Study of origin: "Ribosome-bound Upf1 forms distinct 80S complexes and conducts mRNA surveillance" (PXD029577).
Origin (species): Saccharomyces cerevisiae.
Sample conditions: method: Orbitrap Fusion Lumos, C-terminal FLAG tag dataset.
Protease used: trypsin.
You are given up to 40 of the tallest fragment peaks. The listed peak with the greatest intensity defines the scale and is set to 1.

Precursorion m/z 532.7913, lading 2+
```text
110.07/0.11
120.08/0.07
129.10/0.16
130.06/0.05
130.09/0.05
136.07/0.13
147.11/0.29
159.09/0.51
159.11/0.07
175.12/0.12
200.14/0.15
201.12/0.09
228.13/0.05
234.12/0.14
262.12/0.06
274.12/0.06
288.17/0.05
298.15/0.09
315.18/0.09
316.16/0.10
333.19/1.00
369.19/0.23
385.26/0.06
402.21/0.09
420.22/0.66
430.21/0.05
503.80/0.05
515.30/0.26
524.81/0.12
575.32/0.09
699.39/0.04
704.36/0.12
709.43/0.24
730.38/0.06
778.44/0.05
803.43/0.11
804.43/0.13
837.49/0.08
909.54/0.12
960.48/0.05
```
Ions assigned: 147.11: y1+, 333.19: y2+, 575.32: y4+, 129.10: y1-H2O+, 130.09: y1-NH3+, 315.18: y2-H2O+, 316.16: y2-NH3+, 120.08: F immonium, 159.09: W immonium
Possible identities: {"KVDFLEWK": 0.90}
PTMs: none | Elemental formula: C52H77N11O13 | Precursor error: -2.1 ppm | Bond coverage: 3 of 7 | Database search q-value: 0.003 | Observed mass: 1063.568 Da | Stretches of unproven order: K1-F4, L5-E6